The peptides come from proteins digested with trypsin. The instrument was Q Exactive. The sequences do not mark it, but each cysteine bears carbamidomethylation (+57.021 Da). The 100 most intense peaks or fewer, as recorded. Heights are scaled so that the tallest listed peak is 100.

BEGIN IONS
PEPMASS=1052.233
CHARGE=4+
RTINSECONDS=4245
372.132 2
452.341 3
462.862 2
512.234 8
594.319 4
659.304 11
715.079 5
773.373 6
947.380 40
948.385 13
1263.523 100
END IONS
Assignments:
| m/z | ion |
|---|---|
| 512.234 | y4 |
| 659.304 | y5 |
| 1263.523 | y11 |
| 947.380 | y17^2+ |
| 594.319 | b6 |
| 372.132 | int. PCGG |
First choice: IGTPPQPLLVALDNSNDFSWFPCGGCVGCSSNVFSYDK
Confidence in the match: 60%
Lower-ranked matches: -
Precursor neutral mass: 4204.903 Da